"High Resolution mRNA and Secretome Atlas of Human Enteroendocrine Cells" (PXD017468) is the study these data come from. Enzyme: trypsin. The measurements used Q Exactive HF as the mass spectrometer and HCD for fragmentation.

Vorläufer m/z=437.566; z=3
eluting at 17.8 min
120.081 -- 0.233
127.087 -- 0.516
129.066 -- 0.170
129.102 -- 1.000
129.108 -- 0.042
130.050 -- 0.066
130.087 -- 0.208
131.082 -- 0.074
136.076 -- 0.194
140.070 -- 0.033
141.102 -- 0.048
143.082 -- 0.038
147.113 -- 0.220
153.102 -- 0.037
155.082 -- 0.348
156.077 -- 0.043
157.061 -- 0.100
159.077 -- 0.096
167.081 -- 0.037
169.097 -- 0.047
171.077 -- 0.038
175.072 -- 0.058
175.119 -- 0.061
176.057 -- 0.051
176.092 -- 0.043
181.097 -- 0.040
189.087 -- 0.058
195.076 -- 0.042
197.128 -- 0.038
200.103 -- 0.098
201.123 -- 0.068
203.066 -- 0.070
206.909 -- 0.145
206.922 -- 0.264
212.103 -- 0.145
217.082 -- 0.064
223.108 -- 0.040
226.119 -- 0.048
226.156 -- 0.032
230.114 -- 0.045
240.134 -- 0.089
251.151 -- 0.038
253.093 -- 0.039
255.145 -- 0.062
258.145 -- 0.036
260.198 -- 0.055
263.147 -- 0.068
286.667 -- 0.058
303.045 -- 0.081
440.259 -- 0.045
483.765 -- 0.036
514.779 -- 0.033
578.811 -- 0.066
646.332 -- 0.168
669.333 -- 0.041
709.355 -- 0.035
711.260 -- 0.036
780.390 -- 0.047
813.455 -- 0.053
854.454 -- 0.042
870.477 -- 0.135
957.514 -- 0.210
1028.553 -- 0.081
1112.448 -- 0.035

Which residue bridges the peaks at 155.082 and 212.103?
That is a gap of 57.021, so it matches glycine (G) (residue mass 57.021).

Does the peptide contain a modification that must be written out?
None.

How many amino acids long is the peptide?
The peptide has 14 residues.

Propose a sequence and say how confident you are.
GPGAASGGERPNLK (confident, 99%)

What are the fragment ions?
127.087: a2
129.102: y1-H2O
130.087: y1-NH3
147.113: y1
155.082: b2
200.103: int GAA
212.103: b3
226.119: int PGA
230.114: int AAS
260.198: y2
514.779: y10 2+
578.811: y12 2+
813.455: y7
870.477: y8
957.514: y9
1028.553: y10

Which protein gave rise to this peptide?
Ras-related protein Rab-1B (RAB1B, Q9H0U4), residues 174 to 187 (not unique: other genes encoding it, 1).

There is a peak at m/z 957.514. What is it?
The peak at m/z 957.514 is assigned to y9, which represents the last 9 residues (SGGERPNLK), charge 1+.